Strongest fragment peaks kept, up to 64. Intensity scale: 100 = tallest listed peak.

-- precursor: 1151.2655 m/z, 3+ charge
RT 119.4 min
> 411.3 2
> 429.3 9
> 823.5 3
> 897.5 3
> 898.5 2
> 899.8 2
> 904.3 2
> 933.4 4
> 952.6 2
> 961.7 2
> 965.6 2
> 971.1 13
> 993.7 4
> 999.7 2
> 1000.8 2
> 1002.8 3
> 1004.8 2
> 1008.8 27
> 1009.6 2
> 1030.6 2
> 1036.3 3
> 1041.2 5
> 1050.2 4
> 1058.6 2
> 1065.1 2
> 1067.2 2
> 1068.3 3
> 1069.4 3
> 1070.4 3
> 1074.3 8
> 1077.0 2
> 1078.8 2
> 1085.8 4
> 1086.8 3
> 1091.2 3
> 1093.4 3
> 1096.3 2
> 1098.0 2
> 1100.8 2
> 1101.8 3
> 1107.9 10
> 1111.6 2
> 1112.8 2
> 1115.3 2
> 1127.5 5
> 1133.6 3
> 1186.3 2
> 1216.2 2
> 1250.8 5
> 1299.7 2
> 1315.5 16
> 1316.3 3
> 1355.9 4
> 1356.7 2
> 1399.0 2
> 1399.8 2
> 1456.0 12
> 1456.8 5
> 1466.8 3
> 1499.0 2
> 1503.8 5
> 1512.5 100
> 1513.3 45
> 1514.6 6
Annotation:
429.3 → y(4)
823.5 → y(8)
897.5 → b(9)
1514.6 → b(15)
1112.8 → b(21)(2+)
1186.3 → b(22)(2+)
1250.8 → b(23)(2+)
1456.0 → b(27)(2+)
971.1 → b(27)(3+)
1512.5 → b(28)(2+)
1107.9 → b(31)(3+)
1036.3 → b(11)-NH3
1008.8 → b(28)(3+) or y(28)-H2O(3+)
1315.5 → y(12) or b(24)(2+)
Match: TLVPSGRADGVTVTC[Carbamidomethyl]KVEHESFEEPALIPVTL
P(correct): 0.90
Modifications: carbamidomethylation on C15; Elemental formula: C152H247N39O50S; Calculated monoisotopic mass: 3450.7705 Da; Precursor mass error: +1.2 ppm; Matched intensity: 54%; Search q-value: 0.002; Residues whose order the peaks leave open: T1-D9, G10-C15, K16-S21, P25-L27, P29-T31

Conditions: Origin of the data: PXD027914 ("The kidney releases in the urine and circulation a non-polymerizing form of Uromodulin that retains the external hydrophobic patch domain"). Sample from Homo sapiens. Conditions of this sample: method: Orbitrap Fusion Lumos, chymotrypsin digest, CID. Protein digestion was performed with chymotrypsin. Fragmented using CID. Expect fragment mass errors of up to 0.5 m/z.